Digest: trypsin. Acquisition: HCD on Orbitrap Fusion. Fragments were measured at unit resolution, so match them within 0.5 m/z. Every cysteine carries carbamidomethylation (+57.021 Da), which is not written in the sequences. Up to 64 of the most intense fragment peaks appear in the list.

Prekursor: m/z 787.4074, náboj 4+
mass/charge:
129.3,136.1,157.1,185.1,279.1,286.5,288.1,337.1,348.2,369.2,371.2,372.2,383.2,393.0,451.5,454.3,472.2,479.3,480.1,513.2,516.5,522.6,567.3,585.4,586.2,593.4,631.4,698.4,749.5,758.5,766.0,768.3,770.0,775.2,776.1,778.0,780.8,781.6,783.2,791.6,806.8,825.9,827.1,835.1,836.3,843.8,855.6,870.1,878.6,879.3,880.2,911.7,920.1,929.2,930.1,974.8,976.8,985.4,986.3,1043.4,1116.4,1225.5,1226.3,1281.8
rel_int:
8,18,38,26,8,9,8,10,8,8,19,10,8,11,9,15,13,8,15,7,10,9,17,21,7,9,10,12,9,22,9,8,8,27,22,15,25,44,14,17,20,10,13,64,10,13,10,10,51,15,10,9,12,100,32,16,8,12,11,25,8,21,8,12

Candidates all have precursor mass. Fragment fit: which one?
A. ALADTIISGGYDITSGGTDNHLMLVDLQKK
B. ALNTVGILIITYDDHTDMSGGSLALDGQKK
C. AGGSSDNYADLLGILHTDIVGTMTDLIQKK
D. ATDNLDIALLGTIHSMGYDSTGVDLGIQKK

The answer is A, ALADTIISGGYDITSGGTDNHLMLVDLQKK.

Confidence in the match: 99%
Ions assigned: 516.5 = y(4), 631.4 = y(5), 843.8 = y(7), 974.8 = y(8), 778.0 = y(13)^2, 835.1 = y(15)^2, 878.6 = y(16)^2, 929.2 = y(17)^2, 985.4 = y(18)^2, 1043.4 = y(19)^2, 1225.5 = y(23)^2, 1281.8 = y(24)^2, 185.1 = b(2), 371.2 = b(4), 472.2 = b(5), 585.4 = b(6), 698.4 = b(7), 976.8 = y(18)-H2O^2, 454.3 = b(5)-H2O, 567.3 = b(6)-H2O, 157.1 = a(2), 783.2 = p-H2O^4, 136.1 = Y immonium